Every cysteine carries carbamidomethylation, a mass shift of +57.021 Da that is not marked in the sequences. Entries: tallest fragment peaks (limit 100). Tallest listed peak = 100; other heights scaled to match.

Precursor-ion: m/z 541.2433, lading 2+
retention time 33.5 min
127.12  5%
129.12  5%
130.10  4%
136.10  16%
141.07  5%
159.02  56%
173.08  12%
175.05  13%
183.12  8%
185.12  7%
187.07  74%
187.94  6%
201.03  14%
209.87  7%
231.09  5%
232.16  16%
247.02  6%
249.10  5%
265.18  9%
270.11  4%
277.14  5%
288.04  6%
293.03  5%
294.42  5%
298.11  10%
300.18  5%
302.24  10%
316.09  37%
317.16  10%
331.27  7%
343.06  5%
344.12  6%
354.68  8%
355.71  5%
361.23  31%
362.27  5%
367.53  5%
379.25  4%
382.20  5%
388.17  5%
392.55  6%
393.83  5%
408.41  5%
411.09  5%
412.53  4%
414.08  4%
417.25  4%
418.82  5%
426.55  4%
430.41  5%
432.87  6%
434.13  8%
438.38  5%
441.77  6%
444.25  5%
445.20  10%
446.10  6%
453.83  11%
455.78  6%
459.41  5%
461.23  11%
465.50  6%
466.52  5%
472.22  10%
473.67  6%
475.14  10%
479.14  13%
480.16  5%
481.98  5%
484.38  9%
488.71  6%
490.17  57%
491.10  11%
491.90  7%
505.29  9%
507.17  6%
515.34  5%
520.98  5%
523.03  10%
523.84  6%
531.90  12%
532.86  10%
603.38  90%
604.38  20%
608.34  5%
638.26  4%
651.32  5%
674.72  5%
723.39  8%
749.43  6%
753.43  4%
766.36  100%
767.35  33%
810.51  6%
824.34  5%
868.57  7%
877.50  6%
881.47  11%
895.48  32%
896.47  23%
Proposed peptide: DAEYLEEGR
Match probability: 0.99
Chemical formula: C45H68N12O19 | Calculated monoisotopic mass: 1080.4724 Da | Precursor error: -0.3 ppm | Share of listed intensity explained: 59% | Cleavages seen: 7 of 8 | Neutral mass: 1080.472 Da | Order taken from the database: D1-A2
Fragment assignments:
136.10 imm. Y
159.02 a2
175.05 y1
187.07 b2
232.16 y2
288.04 a3
298.11 b3-H2O
302.24 y5++
316.09 b3
344.12 y3-NH3
361.23 y3
362.27 y3 M+1
461.23 b4-H2O
472.22 y4-H2O
479.14 b4
480.16 b4 M+1
490.17 y4
491.10 y4 M+1
603.38 y5
604.38 y5 M+1
766.36 y6
767.35 y6 M+1
877.50 y7-H2O
895.48 y7
896.47 y7 M+1

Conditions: Protease for the digest: trypsin. Spectra were acquired by HCD fragmentation; the instrument was Orbitrap Fusion. Fragment masses are of low resolution, good to about 0.5 m/z.